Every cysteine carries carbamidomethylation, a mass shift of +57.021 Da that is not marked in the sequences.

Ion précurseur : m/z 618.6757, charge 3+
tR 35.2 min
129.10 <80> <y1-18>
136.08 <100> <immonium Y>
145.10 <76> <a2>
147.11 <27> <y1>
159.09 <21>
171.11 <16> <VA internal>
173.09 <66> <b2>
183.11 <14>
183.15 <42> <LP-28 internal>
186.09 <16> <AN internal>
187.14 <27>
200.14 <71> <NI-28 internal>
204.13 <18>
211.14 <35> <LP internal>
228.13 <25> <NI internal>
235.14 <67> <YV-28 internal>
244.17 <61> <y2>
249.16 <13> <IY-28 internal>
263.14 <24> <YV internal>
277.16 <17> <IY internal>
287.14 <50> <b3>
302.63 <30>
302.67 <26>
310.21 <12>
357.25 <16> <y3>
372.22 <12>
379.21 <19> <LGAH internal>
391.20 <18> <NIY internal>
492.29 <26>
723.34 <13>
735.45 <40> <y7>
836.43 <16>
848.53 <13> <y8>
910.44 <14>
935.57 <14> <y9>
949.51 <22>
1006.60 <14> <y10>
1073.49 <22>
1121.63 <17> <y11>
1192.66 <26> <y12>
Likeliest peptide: TANIYVADASLGAHILPK
ID confidence: 0.99
Close rivals: nothing close
Modifications: none
Theoretical neutral mass: 1853.0047 Da
Intensity explained: 78%
Bonds covered: 11 of 17
Source protein: Galactokinase (EmuJ_001142200, A0A068YNQ2)
Residues: 390-407
Organism: Echinococcus multilocularis
Order not fixed by the main ion series: T1-A2, I4-V6, G12-I15

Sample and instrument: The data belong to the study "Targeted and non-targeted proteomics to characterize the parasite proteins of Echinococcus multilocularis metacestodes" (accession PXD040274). Sample origin: Echinococcus multilocularis. The sample: material: metacestode vesicle tissue; method: nanoLC C18, Q Exactive, data-dependent label-free. The sample was digested using trypsin. Fragmentation mode: HCD.